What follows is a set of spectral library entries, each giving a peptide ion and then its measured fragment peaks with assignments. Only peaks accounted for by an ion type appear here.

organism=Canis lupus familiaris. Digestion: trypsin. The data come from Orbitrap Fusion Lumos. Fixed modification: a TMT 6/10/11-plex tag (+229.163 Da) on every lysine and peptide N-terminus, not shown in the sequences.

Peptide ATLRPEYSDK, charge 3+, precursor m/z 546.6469
136.076|186 [imm Y]
230.170|999 [whole tag]
273.213|89 [a1]
301.207|201 [b1]
376.276|847 [y1]
402.255|427 [b2]
484.251|89 [y6++]
491.304|297 [y2]
530.801|62 [b7++]
540.977|86 [precursor-NH3+++]
578.335|567 [y3]
654.414|592 [b4-NH3]
671.440|223 [b4]
751.465|71 [b5-NH3]
852.432|69 [y5-H2O]
869.544|99 [a6]
870.439|149 [y5]
880.508|267 [b6-NH3]
897.537|200 [b6]
967.494|472 [y6]
1262.659|341 [b9]
1337.726|100 [y9]
Match confidence: 99%